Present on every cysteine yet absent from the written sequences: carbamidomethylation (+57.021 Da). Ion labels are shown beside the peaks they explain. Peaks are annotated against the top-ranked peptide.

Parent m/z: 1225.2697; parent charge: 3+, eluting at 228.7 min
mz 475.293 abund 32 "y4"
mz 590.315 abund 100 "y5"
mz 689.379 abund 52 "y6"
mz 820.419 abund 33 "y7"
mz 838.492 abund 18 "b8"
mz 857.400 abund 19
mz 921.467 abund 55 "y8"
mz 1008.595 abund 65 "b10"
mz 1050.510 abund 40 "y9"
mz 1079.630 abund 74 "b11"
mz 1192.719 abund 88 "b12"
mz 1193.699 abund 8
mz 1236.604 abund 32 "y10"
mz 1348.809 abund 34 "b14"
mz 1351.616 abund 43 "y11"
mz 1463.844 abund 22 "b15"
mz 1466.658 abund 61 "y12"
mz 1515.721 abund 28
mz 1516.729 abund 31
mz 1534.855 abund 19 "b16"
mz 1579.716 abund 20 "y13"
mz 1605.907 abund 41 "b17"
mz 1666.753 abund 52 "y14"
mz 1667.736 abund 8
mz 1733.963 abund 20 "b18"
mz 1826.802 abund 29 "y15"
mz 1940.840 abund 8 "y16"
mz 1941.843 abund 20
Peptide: IRGLVNNAGLALGVDAAQNCSLDDWETMVDTNIK, 70%; or LRGLVNNAGLALGVDAAQNCSLDDWETMVDTNIK, 30%
I/L variants: identical fragment masses.

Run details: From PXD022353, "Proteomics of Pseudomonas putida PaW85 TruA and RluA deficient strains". Taxonomy: Pseudomonas putida KT2440. Sample conditions: strain: PaW85 (KT2440 isogenic); material: whole cells; genotype: rluA deletion; medium: M9 glucose + casamino acids; time: mid-log phase. enzyme=trypsin. Acquisition instrument: LTQ Orbitrap XL.